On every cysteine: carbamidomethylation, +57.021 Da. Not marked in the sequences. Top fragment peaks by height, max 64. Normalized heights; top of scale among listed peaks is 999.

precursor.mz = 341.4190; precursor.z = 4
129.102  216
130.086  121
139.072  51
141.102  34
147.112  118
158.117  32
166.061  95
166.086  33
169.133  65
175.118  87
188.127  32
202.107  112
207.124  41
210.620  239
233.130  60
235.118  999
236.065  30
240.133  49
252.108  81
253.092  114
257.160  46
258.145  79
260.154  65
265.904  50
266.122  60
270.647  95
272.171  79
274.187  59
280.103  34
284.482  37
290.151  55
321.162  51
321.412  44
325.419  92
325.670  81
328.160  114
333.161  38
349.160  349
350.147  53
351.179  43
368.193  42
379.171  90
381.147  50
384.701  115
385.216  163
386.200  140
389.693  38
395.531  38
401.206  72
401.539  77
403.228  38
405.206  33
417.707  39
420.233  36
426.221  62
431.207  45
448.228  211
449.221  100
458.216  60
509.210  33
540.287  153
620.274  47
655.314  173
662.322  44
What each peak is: y1 +K at 147.112 | y3 +QQ at 403.228 | y4 +H at 540.287 | y4²⁺ at 270.647 | y5 +D at 655.314 | y5²⁺ at 328.160 | y6²⁺ +I at 384.701 | y7²⁺ +M[Oxidation] at 458.216 | b2 +PH at 235.118 | b3 +N at 349.160 | b4 +V at 448.228 | y1-H2O at 129.102 | y1-NH3 at 130.086 | y2-H2O at 257.160 | y2-NH3 at 258.145 | y3-H2O at 385.216 | y3-NH3 at 386.200 | y7-CH4SO²⁺ at 426.221 | a2 at 207.124 | a3 at 321.162 | a4 at 420.233 | prec-CH4SO⁴⁺ at 325.419 | HN internal at 252.108 | DH internal at 253.092 | HQ internal at 266.122 | HNV internal at 351.179 | DHQ internal at 381.147 | DHQQ internal at 509.210 | prec-CH4SO⁴⁺ iso1 at 325.670
Proposed sequence: PHNVM[Oxidation]IDHQQK (99%)
Molecular formula: C57H91N19O18S
Explained intensity: 65%
Source protein: Casein kinase II subunit alpha' (CSNK2A2, P19784)
Order not shown by the fragments: P1-H2

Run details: Species: Homo sapiens. Conditions of this sample: run type: fraction series; strain: HEK293; material: cells; dose: 1 mg peptide; fraction: 05. Proteins were cut into peptides with trypsin. Fragmentation: HCD.